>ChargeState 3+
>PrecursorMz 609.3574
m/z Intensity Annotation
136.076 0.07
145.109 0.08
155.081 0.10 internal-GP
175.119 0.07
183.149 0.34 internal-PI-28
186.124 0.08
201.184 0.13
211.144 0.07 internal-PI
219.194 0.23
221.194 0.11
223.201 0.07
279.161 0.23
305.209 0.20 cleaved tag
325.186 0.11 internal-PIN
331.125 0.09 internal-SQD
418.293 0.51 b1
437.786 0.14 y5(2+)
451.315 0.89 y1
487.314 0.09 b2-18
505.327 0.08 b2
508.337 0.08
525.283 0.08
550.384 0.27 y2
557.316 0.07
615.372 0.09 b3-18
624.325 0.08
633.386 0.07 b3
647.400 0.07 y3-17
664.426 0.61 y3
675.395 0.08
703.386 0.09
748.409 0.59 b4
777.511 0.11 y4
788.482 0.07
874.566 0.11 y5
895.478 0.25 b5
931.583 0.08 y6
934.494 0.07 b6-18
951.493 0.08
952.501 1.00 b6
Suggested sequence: (itraq8)-ISQDFGPINVK(itraq8), firm, 99%
Elemental formula: C69[13C]14H136N20[15N]2O23 | Monoisotopic mass: 1825.0559 Da | Intensity explained: 78% | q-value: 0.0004 | Observed mass: 1825.050 Da | Order not fixed by the main ion series: none

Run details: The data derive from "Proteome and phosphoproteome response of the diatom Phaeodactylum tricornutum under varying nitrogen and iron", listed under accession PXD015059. The sample analysed here came from Phaeodactylum tricornutum. Recorded for this sample: material: cells. Enzyme used for proteolysis: trypsin. Measured on LTQ Orbitrap Velos.